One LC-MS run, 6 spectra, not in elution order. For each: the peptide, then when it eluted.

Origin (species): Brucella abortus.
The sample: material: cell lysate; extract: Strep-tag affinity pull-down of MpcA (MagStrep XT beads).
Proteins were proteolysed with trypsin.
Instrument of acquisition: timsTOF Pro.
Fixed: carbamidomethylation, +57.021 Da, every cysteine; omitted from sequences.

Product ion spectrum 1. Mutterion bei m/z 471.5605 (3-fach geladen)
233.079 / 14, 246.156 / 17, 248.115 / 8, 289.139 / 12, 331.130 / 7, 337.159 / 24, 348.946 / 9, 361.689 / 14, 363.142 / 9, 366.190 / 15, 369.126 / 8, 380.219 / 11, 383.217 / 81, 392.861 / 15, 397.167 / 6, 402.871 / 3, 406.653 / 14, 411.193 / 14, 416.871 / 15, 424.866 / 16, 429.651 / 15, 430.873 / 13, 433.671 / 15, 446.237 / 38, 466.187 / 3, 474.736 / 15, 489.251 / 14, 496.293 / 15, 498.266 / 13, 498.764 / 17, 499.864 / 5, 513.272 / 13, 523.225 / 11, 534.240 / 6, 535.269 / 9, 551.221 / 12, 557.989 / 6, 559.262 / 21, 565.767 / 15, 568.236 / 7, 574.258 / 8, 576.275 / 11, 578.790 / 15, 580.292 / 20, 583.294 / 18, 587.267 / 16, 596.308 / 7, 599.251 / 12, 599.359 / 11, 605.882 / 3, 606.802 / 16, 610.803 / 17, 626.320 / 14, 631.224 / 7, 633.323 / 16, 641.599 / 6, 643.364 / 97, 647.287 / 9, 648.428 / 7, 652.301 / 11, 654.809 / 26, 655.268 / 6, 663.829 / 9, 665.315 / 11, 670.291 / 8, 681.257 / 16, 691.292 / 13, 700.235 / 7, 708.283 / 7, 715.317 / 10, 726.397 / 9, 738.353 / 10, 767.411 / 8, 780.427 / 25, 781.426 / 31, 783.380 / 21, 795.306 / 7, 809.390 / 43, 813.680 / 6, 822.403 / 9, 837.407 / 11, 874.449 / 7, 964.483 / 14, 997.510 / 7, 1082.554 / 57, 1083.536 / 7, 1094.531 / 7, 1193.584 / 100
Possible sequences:
  SDQSSQHFIHAR: 99%
Ions assigned:
246.156  y2
383.217  y3
496.293  y4
643.364  y5
780.427  y6
498.266  y8++
1082.554  y9
331.130  b3
366.190  y3-NH3
446.237  y7-NH3++
489.251  y8-H2O++
1193.584  y10-NH3
654.809  y11-NH3++
Recorded at 11.6 min

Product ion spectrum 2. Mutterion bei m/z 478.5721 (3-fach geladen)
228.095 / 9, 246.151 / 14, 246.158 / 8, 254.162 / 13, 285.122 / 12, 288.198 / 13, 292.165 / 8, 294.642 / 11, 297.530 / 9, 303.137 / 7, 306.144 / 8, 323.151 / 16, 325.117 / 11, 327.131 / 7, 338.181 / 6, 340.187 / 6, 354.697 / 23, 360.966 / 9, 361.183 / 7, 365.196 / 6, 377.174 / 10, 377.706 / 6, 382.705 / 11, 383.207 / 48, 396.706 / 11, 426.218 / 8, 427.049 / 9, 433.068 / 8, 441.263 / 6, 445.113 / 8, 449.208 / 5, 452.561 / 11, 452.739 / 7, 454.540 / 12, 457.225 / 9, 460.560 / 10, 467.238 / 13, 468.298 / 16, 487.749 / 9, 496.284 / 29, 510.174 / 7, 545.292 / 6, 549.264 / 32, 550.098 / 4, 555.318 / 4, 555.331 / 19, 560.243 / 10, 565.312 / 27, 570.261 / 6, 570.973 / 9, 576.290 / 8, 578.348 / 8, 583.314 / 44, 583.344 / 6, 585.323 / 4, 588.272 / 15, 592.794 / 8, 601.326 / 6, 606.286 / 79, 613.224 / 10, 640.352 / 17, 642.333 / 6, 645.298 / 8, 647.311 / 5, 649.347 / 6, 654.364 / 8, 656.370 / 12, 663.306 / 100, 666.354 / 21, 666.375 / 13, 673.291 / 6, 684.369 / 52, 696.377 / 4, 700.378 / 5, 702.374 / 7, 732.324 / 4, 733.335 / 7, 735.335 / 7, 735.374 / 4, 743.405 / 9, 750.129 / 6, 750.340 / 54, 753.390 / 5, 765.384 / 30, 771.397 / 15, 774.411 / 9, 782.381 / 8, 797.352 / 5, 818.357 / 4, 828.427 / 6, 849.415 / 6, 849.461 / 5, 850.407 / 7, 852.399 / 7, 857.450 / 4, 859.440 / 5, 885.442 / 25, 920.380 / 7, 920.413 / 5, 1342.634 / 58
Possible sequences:
  RPELSTSGGTSDAR: 99%
Ions assigned:
246.158  y2
361.183  y3
549.264  y5
606.286  y6
663.306  y7
750.340  y8
254.162  b2
383.207  b3
496.284  b4
583.314  b5
292.165  b5++
684.369  b6
771.397  b7
828.427  b8
885.442  b9
588.272  y6-H2O
294.642  y6-H2O++
645.298  y7-H2O
323.151  y7-H2O++
732.324  y8-H2O
920.413  y10-H2O
365.196  b3-H2O
565.312  b5-H2O
666.354  b6-H2O
753.390  b7-H2O
656.370  a6
743.405  a7
857.450  a9
340.187  int. PEL
Recorded at 11.2 min

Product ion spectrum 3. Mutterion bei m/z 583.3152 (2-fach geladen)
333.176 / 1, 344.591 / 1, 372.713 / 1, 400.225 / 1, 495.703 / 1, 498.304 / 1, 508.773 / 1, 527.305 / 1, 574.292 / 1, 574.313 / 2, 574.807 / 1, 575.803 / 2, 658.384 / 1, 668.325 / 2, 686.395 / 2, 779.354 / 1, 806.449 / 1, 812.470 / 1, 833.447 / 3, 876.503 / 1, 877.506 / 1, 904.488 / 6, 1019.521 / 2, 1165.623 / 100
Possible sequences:
  RLVESTFADK: 99%
Ions assigned:
333.176  y3
668.325  y6
498.304  b4
686.395  b6
833.447  b7
904.488  b8
1019.521  b9
779.354  y7-H2O
658.384  a6
574.313  parent-H2O++
574.807  parent-NH3++
1165.623  parent
Recorded at 18.1 min

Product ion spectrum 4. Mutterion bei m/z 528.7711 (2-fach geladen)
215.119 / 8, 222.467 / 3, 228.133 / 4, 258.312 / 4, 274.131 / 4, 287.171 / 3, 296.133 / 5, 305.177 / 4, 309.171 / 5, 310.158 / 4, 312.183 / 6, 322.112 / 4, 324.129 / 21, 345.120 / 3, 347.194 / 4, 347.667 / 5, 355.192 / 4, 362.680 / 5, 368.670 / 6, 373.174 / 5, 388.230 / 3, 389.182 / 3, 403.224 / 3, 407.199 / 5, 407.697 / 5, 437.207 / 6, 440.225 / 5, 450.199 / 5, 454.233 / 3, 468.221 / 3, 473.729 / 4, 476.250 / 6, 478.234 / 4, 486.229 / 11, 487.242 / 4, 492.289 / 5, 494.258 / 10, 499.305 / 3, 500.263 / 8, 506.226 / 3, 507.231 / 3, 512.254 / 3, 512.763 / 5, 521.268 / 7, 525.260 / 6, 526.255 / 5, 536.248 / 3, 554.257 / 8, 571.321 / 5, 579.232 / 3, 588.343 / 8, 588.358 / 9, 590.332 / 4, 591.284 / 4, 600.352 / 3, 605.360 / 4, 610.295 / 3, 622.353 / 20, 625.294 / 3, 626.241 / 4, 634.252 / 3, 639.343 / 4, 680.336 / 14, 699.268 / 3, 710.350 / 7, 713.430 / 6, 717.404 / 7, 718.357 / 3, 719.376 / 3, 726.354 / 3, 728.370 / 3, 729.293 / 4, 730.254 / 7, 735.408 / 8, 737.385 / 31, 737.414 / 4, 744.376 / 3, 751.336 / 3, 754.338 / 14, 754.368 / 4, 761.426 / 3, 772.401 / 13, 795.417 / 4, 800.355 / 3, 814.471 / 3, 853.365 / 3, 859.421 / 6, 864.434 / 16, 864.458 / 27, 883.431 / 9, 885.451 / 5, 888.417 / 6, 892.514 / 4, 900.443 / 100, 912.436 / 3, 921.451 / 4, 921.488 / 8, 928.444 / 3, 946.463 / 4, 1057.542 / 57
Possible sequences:
  GVYDKFAEK: 99%
Ions assigned:
347.194  y3
494.258  y4
622.353  y5
737.385  y6
900.443  y7
500.263  y8++
710.350  b6
476.250  y4-H2O
719.376  y6-H2O
883.431  y7-NH3
554.257  int. YDKF
Recorded at 17.7 min

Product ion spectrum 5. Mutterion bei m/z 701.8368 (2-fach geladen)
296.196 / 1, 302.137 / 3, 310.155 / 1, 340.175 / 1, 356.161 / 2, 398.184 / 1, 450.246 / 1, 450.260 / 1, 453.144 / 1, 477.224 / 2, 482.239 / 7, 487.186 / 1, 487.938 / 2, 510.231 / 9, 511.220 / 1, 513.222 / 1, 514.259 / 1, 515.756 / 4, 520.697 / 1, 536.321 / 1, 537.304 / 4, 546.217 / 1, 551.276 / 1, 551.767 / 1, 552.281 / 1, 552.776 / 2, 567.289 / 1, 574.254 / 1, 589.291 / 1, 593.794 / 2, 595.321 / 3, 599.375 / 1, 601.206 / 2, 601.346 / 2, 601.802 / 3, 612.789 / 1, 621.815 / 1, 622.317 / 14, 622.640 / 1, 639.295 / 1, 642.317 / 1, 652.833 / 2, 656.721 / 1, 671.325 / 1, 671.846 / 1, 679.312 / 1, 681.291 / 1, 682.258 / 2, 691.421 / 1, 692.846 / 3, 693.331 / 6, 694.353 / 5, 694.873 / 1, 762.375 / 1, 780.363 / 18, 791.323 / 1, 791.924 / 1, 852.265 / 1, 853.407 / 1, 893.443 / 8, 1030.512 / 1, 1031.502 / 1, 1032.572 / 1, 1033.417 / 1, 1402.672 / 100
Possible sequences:
  AETAHLSGGEFQR: 99%
Ions assigned:
450.246  y3
693.331  y6
780.363  y7
893.443  y8
1030.512  y9
515.756  y9++
551.276  y10++
601.802  y11++
302.137  b3
510.231  b5
477.224  b10++
482.239  a5
1402.672  parent
Recorded at 16.8 min

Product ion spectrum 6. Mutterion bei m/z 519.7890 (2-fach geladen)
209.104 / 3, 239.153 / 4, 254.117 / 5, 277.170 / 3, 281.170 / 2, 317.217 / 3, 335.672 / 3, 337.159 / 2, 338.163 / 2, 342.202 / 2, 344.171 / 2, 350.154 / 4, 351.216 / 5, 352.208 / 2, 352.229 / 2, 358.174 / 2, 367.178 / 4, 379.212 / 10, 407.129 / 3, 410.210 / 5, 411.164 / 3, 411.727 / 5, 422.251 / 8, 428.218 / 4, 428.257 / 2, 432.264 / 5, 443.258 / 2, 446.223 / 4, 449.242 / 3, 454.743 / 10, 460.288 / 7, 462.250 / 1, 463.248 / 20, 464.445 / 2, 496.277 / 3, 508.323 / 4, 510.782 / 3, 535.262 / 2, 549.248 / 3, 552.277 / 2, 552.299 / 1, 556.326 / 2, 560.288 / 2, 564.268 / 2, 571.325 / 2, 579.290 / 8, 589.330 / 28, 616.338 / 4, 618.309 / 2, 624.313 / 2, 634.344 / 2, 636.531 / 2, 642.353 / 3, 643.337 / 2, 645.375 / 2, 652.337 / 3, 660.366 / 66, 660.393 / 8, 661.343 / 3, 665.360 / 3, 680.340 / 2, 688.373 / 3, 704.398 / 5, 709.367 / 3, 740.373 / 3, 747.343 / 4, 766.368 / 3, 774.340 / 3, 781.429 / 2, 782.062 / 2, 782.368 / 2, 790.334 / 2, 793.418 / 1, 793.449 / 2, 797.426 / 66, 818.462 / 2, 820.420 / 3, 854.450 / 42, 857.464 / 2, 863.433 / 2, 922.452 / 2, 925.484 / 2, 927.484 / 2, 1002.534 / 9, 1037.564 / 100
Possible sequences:
  LAGHAETLAR: 99%
Ions assigned:
460.288  y4
589.330  y5
660.366  y6
797.426  y7
854.450  y8
925.484  y9
463.248  y9++
379.212  b4
579.290  b6
680.340  b7
793.418  b8
443.258  y4-NH3
571.325  y5-H2O
642.353  y6-H2O
643.337  y6-NH3
351.216  a4
652.337  a7
510.782  parent-H2O++
209.104  int. HA
337.159  int. AGHA
Recorded at 11.7 min